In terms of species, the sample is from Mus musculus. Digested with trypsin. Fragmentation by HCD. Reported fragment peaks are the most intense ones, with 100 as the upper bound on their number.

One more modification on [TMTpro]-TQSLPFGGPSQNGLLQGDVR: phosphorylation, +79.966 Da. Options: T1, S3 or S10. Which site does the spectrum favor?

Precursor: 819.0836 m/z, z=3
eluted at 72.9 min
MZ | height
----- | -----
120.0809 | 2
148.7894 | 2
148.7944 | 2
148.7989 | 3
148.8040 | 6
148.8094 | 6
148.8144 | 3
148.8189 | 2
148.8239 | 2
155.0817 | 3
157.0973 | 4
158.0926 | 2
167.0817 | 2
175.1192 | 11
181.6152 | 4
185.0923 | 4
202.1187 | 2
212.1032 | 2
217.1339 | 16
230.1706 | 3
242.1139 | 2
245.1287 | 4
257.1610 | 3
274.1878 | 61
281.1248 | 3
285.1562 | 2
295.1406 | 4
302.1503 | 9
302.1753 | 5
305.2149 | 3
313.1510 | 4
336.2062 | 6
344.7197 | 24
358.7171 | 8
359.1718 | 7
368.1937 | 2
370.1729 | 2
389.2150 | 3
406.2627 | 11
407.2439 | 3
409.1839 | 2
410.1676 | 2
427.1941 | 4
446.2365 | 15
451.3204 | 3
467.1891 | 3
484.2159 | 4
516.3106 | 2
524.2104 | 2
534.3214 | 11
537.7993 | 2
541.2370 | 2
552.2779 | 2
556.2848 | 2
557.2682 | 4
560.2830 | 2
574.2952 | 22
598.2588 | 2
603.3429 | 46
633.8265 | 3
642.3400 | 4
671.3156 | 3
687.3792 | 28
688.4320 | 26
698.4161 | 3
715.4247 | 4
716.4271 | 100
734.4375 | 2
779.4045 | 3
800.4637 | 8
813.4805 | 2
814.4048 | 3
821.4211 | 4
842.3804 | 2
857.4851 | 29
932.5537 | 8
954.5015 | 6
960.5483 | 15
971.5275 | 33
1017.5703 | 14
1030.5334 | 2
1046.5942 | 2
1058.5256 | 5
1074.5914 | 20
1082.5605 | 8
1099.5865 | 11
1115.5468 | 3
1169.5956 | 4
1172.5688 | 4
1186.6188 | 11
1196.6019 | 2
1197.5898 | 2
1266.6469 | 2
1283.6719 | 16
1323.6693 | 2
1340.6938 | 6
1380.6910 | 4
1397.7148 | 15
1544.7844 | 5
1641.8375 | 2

Ion(s) b1 at 406.2627 and b2 at 534.3214: match for S3, no match for T1. Placement on S3 fits y11 at 1186.6188, y12 at 1283.6719 and y14 at 1397.7148; placement on S10 does not. S3 carries the modification: [TMTpro]-TQS[Phospho]LPFGGPSQNGLLQGDVR.

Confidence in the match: firm
Annotated peaks: 175.1192 y1 | 274.1878 y2 | 389.2150 y3 | 446.2365 y4 | 574.2952 y5 | 687.3792 y6 | 800.4637 y7 | 857.4851 y8 | 971.5275 y9 | 1099.5865 y10 | 1186.6188 y11 | 1283.6719 y12 | 642.3400 y12^2 | 1340.6938 y13 | 1397.7148 y14 | 1544.7844 y15 | 1641.8375 y16 | 821.4211 y16^2 | 406.2627 b1 | 534.3214 b2 | 814.4048 b4 | 1058.5256 b6 | 1115.5468 b7 | 1172.5688 b8 | 158.0926 y1-NH3 | 257.1610 y2-NH3 | 556.2848 y5-H2O | 557.2682 y5-NH3 | 954.5015 y9-NH3 | 1082.5605 y10-NH3 | 1169.5956 y11-NH3 | 1266.6469 y12-NH3 | 633.8265 y12-NH3^2 | 1323.6693 y13-NH3 | 1380.6910 y14-NH3 | 516.3106 b2-H2O | 603.3429 b3-H3PO4 | 716.4271 b4-H3PO4 | 813.4805 b5-H3PO4 | 960.5483 b6-H3PO4 | 1017.5703 b7-H3PO4 | 1074.5914 b8-H3PO4 | 1030.5334 a6 | 155.0817 int GP | 157.0973 int PS-CO | 167.0817 int PS-H2O | 185.0923 int PS | 212.1032 int GGP | 217.1339 int PF-CO | 242.1139 int GPS | 245.1287 int PF | 285.1562 int NGL | 295.1406 int PSQ-H2O | 302.1503 int PFG | 313.1510 int PSQ | 359.1718 int PFGG | 370.1729 int GPSQ | 427.1941 int PSQN | 484.2159 int PSQNG | 120.0809 immonium F | 305.2149 cleaved tag